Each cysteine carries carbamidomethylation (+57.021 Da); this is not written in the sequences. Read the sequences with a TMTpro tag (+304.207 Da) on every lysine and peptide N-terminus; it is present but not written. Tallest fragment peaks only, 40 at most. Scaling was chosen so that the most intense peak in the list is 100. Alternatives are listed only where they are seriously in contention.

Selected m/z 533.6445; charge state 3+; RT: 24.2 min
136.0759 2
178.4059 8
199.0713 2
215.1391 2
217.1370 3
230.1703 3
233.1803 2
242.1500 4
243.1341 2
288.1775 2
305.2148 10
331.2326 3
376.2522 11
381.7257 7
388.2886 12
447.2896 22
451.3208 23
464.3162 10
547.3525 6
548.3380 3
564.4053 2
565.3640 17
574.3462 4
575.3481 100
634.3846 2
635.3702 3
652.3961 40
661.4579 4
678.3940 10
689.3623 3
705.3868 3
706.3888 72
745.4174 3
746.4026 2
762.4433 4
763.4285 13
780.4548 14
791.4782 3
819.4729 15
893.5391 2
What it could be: {"AAQMLQSNK": "99%"}
Modified residues: only the fixed ones
Formula: C56[13C]14H121N15[15N]4O20S
Calculated monoisotopic mass: 1597.9107 Da
Backbone bonds with an ion: 8 of 8
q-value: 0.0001
Species: Homo sapiens
Measured neutral mass: 1597.912 Da
Peak identities:
242.1500,int LQ
305.2148,whole tag
376.2522,b1
381.7257,y4-H2O++
447.2896,b2
451.3208,y1
547.3525,a3
548.3380,y2-NH3
565.3640,y2
575.3481,b3
634.3846,y3-H2O
635.3702,y3-NH3
652.3961,y3
678.3940,a4
689.3623,b4-NH3
706.3888,b4
762.4433,y4-H2O
763.4285,y4-NH3
780.4548,y4
791.4782,a5
819.4729,b5
893.5391,y5

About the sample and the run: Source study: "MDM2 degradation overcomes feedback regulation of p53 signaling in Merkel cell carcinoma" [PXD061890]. Source species: Homo sapiens. The proteins underwent trypsin digestion. Spectra from Orbitrap Fusion Lumos, fragmentation method HCD.